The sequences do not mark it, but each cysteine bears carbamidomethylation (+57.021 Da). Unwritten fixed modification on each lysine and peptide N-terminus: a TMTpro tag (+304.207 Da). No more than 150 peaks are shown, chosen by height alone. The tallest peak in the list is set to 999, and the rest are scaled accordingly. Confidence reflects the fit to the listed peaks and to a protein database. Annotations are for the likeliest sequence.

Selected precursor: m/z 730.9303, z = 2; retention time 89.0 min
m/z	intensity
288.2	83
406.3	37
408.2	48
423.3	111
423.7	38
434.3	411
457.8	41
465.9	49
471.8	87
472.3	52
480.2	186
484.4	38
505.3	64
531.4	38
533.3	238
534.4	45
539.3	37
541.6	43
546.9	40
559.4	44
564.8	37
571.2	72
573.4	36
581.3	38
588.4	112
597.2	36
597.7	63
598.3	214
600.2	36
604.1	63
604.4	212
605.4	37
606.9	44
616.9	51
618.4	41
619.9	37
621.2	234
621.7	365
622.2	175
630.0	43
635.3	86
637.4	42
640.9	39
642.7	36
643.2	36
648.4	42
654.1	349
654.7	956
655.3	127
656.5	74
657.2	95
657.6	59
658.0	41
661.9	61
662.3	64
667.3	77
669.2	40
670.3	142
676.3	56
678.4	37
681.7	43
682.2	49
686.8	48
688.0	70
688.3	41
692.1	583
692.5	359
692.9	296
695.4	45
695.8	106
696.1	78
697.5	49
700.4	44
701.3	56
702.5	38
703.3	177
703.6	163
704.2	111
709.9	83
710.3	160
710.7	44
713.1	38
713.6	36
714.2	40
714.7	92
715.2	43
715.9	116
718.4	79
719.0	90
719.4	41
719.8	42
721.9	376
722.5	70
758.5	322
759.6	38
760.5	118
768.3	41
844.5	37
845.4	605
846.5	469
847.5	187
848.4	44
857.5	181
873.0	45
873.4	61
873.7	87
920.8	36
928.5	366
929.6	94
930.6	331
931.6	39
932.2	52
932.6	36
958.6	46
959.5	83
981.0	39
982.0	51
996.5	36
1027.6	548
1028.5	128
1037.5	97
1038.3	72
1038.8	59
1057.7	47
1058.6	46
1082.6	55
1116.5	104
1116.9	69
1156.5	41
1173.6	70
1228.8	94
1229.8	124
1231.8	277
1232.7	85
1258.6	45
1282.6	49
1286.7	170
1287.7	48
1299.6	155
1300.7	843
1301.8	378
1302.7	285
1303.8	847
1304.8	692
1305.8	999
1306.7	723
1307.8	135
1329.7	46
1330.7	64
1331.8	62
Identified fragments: 531.4 [y4]; 588.4 [y5]; 758.5 [y7]; 857.5 [y8]; 928.5 [y9]; 1027.6 [y10]; 434.3 [b1]; 533.3 [b2]; 604.4 [b3]; 703.3 [b4]; 760.5 [b5]; 930.6 [b7]; 1116.5 [b8]; 1229.8 [b9]; 1286.7 [b10]; 406.3 [a1]; 721.9 [p-H2O++]; 534.4 [b2 M+1]; 605.4 [b3 M+1]; 759.6 [y7 M+1]; 929.6 [y9 M+1]; 931.6 [b7 M+1]; 1028.5 [y10 M+1]; 1287.7 [b10 M+1]
Candidate: EVAVGLGWLGR
Reliability: near certain, 99%
Modifications: only the fixed ones
Molecular formula: C61[13C]7H110N16[15N]2O17
Theoretical neutral mass: 1459.8472 Da
Precursor mass error: -0.8 ppm
Backbone bonds with an ion: 10 of 10
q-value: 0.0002
Precursor neutral mass: 1459.846 Da
Residues the ladder does not order: none

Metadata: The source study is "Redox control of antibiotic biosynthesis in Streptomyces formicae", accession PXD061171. Species sampled: Streptomyces formicae. The sample: material: whole-cell biomass; medium: SFM agar; time: 5 days growth. Protease: trypsin. The peptide ions were fragmented by CID; the mass spectrometer was Orbitrap Eclipse. Fragment masses are of low resolution, good to about 0.5 m/z.